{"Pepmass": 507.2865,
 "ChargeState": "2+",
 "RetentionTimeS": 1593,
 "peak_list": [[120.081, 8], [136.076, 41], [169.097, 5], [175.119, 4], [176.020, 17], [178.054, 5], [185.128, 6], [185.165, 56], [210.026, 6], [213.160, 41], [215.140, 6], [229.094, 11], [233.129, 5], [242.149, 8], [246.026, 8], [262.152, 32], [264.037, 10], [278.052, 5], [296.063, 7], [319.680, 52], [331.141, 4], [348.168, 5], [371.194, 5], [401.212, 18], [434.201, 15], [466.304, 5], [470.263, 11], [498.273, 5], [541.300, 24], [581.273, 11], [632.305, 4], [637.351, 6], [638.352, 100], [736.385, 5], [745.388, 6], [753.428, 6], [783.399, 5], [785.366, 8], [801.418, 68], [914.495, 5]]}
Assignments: {"185.128": "y1 +R[Label:13C(6)15N(4)]", "242.149": "y2 +G", "371.194": "y3 +E", "470.263": "y4 +V", "541.300": "y5 +A", "638.352": "y6 +P", "319.680": "y6(2+)", "801.418": "y7 +Y", "401.212": "y7(2+)", "914.495": "y8 +I", "213.160": "b2 +VI", "262.152": "y5-18(2+)", "783.399": "y7-18", "185.165": "a2", "169.097": "PA internal", "136.076": "Y immonium"}
Leading candidate: VIYPAVEGR[Label:13C(6)15N(4)] 0.99
Mods: a heavy SILAC label on R9
Formula: C40[13C]6H74N8[15N]4O13
Mass error: +0.3 ppm
Intensity explained: 74%
Bonds covered: 8 of 8
Organism: Homo sapiens

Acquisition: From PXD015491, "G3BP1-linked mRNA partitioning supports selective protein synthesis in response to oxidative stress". Species: Homo sapiens. The study asks how the stress granule nucleator G3BP1 partitions mRNAs and proteins under arsenite-induced oxidative stress in prostate cancer PC-3 cells. For proteomics, APEX proximity labelling compared heavy SILAC cells expressing APEX-G3BP1 with light SILAC cells expressing empty APEX vector, with or without arsenite. Biotinylated proteins were pulled down with streptavidin and the light and heavy samples were mixed per run. Digested with trypsin. The instrument was Orbitrap Fusion Lumos, and the fragmentation method was HCD.